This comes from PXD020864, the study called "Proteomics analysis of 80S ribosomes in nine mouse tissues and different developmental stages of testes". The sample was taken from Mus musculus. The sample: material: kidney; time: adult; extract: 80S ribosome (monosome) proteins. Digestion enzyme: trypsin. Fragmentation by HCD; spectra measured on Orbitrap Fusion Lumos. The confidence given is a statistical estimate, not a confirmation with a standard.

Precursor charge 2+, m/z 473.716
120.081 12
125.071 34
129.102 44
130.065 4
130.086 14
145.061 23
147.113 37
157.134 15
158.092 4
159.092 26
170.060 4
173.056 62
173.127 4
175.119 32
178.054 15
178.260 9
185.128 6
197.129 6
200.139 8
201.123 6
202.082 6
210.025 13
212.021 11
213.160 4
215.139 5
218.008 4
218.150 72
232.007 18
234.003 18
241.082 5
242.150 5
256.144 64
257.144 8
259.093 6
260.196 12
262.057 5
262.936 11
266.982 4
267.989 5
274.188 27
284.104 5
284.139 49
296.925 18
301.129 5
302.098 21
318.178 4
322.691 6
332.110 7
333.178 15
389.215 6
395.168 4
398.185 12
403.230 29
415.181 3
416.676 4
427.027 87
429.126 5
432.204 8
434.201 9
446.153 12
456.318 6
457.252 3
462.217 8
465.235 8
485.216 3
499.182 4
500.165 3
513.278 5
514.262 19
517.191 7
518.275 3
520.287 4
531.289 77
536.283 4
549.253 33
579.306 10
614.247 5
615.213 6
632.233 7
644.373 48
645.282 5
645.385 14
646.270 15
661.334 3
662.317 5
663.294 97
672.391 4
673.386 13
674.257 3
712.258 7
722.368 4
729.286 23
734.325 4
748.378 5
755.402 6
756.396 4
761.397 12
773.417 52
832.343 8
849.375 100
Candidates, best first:
* PWNSEDAK, probability 99%
Mods: none | Molecular formula: C41H59N11O15 | Matched intensity: 41% | Bonds covered: 7 of 7 | Protein: Pyruvate dehydrogenase E1 component subunit beta, mitochondrial (Pdhb, Q9D051) | Residues: 177-184 | Measured neutral mass: 945.417 Da | Peptide ends: one end was not made by the enzyme | Order taken from the database: none
Peak annotations: y1-H2O (129.102), y1-NH3 (130.086), y1 (147.113), imm(W) (159.092), y2-H2O (200.139), y2-NH3 (201.123), y2 (218.150), a2 (256.144), b2 (284.139), int(SED) (332.110), y3 (333.178), b3 (398.185), y7-NH3++ (416.676), int(NSED) (446.153), y4 (462.217), b4 (485.216), y5 (549.253), y6-H2O (645.282), y6-NH3 (646.270), y6 (663.294), b6-NH3 (712.258), b6 (729.286), y7-NH3 (832.343), y7 (849.375)